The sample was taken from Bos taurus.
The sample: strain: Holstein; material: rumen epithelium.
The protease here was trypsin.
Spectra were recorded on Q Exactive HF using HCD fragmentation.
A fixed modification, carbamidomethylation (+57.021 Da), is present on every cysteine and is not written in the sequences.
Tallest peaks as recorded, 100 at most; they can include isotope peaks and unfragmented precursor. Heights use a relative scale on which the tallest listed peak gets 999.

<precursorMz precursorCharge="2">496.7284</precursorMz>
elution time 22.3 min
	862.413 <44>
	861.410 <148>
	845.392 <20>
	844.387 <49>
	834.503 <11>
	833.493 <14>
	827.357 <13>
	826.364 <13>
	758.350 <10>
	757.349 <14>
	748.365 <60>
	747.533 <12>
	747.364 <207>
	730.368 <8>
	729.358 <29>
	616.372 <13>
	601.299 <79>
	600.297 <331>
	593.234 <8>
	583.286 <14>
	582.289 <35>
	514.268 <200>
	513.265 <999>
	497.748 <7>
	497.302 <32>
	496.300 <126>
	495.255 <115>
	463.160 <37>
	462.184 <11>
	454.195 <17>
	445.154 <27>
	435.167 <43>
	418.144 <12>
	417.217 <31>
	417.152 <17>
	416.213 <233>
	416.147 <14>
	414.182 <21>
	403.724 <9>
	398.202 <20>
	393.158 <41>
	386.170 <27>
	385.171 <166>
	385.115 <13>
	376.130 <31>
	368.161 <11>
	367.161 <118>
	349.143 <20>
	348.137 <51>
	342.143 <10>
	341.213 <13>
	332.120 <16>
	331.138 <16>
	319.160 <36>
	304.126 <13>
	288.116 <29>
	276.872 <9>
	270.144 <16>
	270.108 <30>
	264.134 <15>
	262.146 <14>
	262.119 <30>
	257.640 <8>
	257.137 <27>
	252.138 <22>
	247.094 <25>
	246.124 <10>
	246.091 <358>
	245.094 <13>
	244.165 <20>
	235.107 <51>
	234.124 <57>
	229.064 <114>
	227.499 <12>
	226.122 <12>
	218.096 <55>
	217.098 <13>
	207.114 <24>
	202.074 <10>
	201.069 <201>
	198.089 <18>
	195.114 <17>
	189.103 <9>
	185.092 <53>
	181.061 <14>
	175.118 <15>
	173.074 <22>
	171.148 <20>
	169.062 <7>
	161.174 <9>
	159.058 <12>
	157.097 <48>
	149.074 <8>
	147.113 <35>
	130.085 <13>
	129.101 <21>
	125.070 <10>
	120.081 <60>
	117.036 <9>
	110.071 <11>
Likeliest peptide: MNFSPPGDK
How sure: confident
PTMs: none; Chemical formula: C43H65N11O14S; Calculated monoisotopic mass: 991.4433 Da; Mass error: -1.1 ppm; Taxon: Bos taurus; Observed mass: 991.442 Da
Annotation: y1 147.113, y3 319.160, y4 416.213, y5 513.265, y5^2 257.137, y6 600.297, y7 747.364, y8 861.410, b2 246.091, b3 393.158, y1-H2O 129.101, y1-NH3 130.085, y4-H2O 398.202, y6-H2O 582.289, y7-H2O 729.358, y8-NH3 844.387, b2-NH3 229.064, b3-NH3 376.130, b4-H2O 462.184, b4-NH3 463.160, a2 218.096, int SP-CO 157.097, int SP 185.092, int PP 195.114, int FS-CO 207.114, int FS-H2O 217.098, int NF-CO 234.124, int FS 235.107, int NF 262.119, int PGD 270.108, int PPGD 367.161, imm F 120.081, b2 M+1 247.094, y5^2 M+1 257.640, int PPGD M+1 368.161, y4 M+1 417.217, y5 M+1 514.268, y6 M+1 601.299, y7-H2O M+1 730.368, y7 M+1 748.365, y8-NH3 M+1 845.392, y8 M+1 862.413